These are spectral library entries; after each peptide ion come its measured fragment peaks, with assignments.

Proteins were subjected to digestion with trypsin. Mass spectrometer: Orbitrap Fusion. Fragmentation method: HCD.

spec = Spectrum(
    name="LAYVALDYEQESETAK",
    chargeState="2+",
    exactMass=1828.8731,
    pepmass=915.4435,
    peaks=[(1199.506, 999, "y10"), (1383.626, 969, "y12"), (348.192, 883, "b3"), (1312.591, 768, "y11"), (1084.479, 574, "y9"), (235.144, 500, "internal YV-28"), (334.176, 419, "internal AYV"), (185.128, 383, "b2"), (535.273, 367, "y5"), (921.416, 353, "y8"), (1482.697, 308, "y13"), (405.214, 267, "internal AYVA"), (303.171, 257), (664.316, 243, "y6"), (419.266, 238, "a4"), (792.373, 235, "y7"), (518.297, 224, "b5"), (263.139, 206, "internal YV"), (157.133, 195, "a2"), (319.198, 193, "y3"), (447.261, 174, "b4"), (235.108, 152, "internal AY"), (775.349, 138, "y7-17"), (419.230, 132), (490.303, 128, "a5"), (256.166, 126), (473.276, 120), (1365.616, 118, "b12-17"), (355.234, 115), (284.197, 103, "internal VAL"), (402.239, 97), (448.242, 89, "y4"), (207.113, 82, "internal AY-28"), (903.403, 78, "y8-18"), (147.113, 77, "y1"), (1182.492, 68), (517.262, 68, "y5-18"), (374.207, 67), (147.915, 67), (258.108, 66, "internal EQ")]
)
Confidence in the match: 99%